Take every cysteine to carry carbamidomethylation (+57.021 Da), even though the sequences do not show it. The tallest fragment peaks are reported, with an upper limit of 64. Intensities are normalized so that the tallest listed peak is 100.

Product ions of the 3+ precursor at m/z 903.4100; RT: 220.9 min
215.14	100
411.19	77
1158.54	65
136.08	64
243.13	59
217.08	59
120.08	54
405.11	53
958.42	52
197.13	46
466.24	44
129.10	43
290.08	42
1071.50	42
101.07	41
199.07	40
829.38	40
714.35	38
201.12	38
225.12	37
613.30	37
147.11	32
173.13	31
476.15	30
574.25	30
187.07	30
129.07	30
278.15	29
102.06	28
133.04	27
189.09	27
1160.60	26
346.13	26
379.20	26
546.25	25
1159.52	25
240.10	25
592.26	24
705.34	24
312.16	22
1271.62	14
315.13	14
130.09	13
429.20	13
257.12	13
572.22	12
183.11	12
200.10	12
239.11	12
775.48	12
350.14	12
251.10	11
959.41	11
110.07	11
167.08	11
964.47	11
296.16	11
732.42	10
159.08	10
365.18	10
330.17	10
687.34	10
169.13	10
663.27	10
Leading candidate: ELADYLCEDAQQLSLEDTFSTMK with an M+1 precursor - 90%
PTMs: only the fixed ones
Theoretical neutral mass: 2706.2041 Da
Backbone bonds with an ion: 15 of 22
Organism: Homo sapiens
What each peak is: a2 at 215.14; b4-H2O at 411.19; y10 at 1158.54; Imm-Y at 136.08; b2 at 243.13; internal DT at 217.08; Imm-F at 120.08; internal CED at 405.11; y8 at 958.42; y4 at 466.24; y1-H2O at 129.10; internal CE at 290.08; y9 at 1071.50; Imm-Q at 101.07; internal DT-H2O at 199.07; y7 at 829.38; y6 at 714.35; internal LS at 201.12; b2-H2O at 225.12; y5 at 613.30; y1 at 147.11; internal LS-CO at 173.13; internal CEDA at 476.15; b5-H2O at 574.25; internal AD at 187.07; y2 at 278.15; a1 at 102.06; Imm-C(cam) at 133.04; internal ST at 189.09; internal EDT at 346.13; y3 at 379.20; b5 at 592.26; b6 at 705.34; internal SLE-H2O at 312.16; y11 at 1271.62; internal DAQ at 315.13; y1-NH3 at 130.09; b4 at 429.20; internal QQ at 257.12; internal LS-H2O at 183.11; internal AQ at 200.10; internal ADY at 350.14; b3-H2O at 296.16; internal AD-CO at 159.08; internal SLE at 330.17; b6-H2O at 687.34

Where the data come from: Sample from Homo sapiens. Sample details: strain: HUVEC (primary human umbilical vein endothelial cells); material: endothelial cells; treatment: interleukin 1-beta; extract: nuclear protein fraction; method: label-free DDA, Q Exactive. Proteins were subjected to digestion with trypsin. Fragmentation = HCD.